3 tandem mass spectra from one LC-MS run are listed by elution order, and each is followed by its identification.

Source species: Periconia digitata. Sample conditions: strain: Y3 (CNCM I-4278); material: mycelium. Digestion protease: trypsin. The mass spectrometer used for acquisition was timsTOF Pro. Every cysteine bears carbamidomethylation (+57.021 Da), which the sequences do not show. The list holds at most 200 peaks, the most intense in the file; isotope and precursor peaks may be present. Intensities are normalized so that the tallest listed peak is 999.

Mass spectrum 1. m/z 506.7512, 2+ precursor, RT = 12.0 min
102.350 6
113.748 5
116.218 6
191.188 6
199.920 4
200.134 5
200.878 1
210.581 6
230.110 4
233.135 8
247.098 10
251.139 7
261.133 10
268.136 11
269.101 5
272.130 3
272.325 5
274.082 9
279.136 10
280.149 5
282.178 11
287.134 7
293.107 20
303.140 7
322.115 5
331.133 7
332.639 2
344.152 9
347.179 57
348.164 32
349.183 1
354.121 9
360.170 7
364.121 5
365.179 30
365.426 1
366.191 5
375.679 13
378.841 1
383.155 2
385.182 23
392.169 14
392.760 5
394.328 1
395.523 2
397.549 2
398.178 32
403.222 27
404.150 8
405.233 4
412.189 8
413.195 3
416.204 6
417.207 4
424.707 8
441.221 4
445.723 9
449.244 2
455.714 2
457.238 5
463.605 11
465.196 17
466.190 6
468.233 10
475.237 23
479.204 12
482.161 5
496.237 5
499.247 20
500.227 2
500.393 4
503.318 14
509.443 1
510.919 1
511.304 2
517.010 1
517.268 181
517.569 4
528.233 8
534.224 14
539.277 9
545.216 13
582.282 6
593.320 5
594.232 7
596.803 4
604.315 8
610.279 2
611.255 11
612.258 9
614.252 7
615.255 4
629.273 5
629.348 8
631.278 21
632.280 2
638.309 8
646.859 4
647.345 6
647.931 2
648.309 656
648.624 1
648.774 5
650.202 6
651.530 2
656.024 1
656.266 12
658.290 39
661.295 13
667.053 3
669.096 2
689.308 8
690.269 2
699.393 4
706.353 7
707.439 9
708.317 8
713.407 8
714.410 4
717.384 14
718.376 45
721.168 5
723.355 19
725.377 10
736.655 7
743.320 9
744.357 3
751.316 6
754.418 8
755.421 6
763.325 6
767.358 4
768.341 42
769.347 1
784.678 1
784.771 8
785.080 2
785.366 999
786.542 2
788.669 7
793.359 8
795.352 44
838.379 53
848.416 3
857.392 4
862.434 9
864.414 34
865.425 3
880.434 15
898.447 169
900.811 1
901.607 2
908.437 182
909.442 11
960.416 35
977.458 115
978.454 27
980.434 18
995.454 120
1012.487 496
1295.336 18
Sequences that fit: {"NLHMNLDR": "99%"}
Calculated monoisotopic mass: 1011.4920 Da | Mass error: -4.1 ppm | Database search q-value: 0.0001
Fragment matches: 403.222 y3 +LDR, 517.268 y4 +N, 648.309 y5 +M, 785.366 y6 +H, 898.447 y7 +L, 723.355 b6, 838.379 b7 +D, 272.130 y2-H2O, 631.278 y5-NH3, 767.358 y6-H2O, 768.341 y6-NH3, 880.434 y7-H2O, 347.179 b3-H2O, 348.164 b3-NH3, 479.204 b4-NH3, 1012.487 precursor, 632.280 y5-NH3 iso1, 769.347 y6-NH3 iso1

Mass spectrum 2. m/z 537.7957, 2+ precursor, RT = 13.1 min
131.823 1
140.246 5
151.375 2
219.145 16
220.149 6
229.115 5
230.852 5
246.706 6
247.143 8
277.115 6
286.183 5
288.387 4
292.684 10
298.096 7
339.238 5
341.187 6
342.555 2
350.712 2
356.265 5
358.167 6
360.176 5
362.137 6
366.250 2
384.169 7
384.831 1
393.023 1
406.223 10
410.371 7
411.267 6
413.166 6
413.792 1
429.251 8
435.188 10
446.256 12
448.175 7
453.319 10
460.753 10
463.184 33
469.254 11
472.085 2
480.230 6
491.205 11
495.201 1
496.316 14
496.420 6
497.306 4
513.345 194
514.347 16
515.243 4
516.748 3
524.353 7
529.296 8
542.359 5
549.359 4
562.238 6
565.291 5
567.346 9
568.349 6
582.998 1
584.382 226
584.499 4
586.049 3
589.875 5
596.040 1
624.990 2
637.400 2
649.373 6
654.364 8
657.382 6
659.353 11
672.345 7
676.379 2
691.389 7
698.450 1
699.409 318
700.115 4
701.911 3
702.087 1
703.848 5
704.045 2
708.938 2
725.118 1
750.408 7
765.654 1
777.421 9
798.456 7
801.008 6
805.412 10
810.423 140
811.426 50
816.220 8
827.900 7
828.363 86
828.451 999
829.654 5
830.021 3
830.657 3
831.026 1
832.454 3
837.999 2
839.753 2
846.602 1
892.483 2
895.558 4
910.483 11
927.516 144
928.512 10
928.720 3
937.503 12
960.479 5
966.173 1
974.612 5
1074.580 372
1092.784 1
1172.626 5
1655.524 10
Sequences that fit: {"FVEDAPLKR": "99%"}
Calculated monoisotopic mass: 1073.5869 Da | Mass error: -9.4 ppm | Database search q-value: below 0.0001
Fragment matches: 513.345 y4, 584.382 y5 +A, 699.409 y6 +D, 828.451 y7 +E, 927.516 y8 +V, 247.143 b2 +FV, 491.205 b4 +ED, 286.183 y2-NH3, 496.316 y4-NH3, 910.483 y8-NH3, 219.145 a2, 1074.580 precursor, 229.115 internal VE, 339.238 internal PLK, 220.149 a2 iso1, 514.347 y4 iso1, 928.512 y8 iso1

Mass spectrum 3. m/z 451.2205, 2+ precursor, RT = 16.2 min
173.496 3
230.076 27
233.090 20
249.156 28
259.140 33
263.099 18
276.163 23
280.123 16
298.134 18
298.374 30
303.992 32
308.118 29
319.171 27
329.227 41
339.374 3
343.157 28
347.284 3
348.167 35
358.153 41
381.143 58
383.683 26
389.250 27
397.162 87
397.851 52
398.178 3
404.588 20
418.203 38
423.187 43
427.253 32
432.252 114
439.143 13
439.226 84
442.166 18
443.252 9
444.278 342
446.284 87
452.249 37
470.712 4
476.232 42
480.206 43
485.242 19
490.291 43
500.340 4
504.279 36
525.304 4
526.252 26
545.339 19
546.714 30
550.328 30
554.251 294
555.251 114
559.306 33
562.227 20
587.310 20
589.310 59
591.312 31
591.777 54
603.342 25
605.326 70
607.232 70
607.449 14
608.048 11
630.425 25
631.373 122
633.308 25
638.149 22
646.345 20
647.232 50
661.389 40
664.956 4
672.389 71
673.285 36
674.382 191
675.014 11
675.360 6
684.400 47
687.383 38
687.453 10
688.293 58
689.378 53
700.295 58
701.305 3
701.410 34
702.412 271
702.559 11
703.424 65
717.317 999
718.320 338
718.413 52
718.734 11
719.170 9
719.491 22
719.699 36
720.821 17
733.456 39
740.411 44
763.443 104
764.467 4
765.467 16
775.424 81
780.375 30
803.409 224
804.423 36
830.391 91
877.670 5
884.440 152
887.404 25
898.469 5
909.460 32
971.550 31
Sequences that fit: {"ALYDYTR": "98%"}
Calculated monoisotopic mass: 900.4341 Da | Mass error: -8.5 ppm | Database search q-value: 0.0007
Fragment matches: 276.163 y2 +TR, 439.226 y3 +Y, 554.251 y4 +D, 717.317 y5 +Y, 830.391 y6 +L, 259.140 y2-NH3, 700.295 y5-NH3, 555.251 y4 iso1, 718.320 y5 iso1